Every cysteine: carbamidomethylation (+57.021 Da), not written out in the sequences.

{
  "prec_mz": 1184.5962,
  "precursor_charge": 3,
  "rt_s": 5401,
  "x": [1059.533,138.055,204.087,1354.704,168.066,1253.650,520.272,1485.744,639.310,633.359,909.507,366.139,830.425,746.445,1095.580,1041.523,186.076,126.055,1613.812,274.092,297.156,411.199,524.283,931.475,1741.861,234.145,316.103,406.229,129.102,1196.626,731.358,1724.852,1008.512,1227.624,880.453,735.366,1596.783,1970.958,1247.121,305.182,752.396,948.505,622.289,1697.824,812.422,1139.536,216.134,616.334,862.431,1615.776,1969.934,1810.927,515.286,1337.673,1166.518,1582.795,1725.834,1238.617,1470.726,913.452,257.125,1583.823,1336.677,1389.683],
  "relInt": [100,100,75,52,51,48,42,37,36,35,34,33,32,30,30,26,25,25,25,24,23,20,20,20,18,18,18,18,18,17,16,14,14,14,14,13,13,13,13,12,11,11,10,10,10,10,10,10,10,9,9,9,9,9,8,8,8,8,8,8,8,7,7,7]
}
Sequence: SKVEATDVTQPAQNIDIQQMTGTWYLLNTASK
How sure: near certain
Modified residues: none; Precursor error: +1.5 ppm; Intensity explained: 66%; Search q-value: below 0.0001; From protein: Complement component C8 gamma chain (CO8G, E6ZIH6); Organism: Dicentrarchus labrax; Precursor neutral mass: 3550.767 Da; Order not fixed by the main ion series: S1-K2, V3-A5, P11-A12, Q13-N14, S31-K32
Annotation: 1059.533 [b10+] | 1354.704 [y12+] | 1253.650 [y11+] | 520.272 [y5+] | 1485.744 [y13+] | 639.310 [internal PAQNID] | 633.359 [y6+] | 909.507 [y8+] | 830.425 [b8+] | 746.445 [y7+] | 1095.580 [y9+] | 1041.523 [b10-H2O+] | 1613.812 [y14+] | 297.156 [internal QPA] | 411.199 [internal PAQN] | 524.283 [internal PAQNI] | 931.475 [b9+] | 1741.861 [y15+] | 234.145 [y2+] | 406.229 [y4+] | 129.102 [y1-H2O+] | 1196.626 [y10+] | 731.358 [b7+] | 1724.852 [y15-NH3+] | 1227.624 [b12+] | 735.366 [b14++] | 1596.783 [y14-NH3+] | 1247.121 [y22++] | 305.182 [y3+] | 1697.824 [b16+] | 812.422 [b8-H2O+] | 216.134 [b2+] | 616.334 [b6+] | 862.431 [y15-H2O++] | 1615.776 [b29-NH3++] | 1810.927 [b17+] | 515.286 [b5+] | 1337.673 [b13-H2O+] | 1582.795 [b15+] | 1238.617 [y22-NH3++] | 913.452 [b9-H2O+] | 257.125 [internal QQ] | 1336.677 [y12-H2O+]

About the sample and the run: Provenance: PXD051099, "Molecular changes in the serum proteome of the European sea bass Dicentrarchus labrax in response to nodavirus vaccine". Sample source (organism): Dicentrarchus labrax. Sample conditions: material: blood serum. Digestion enzyme: trypsin. Mass spectrometer: Orbitrap Exploris 480.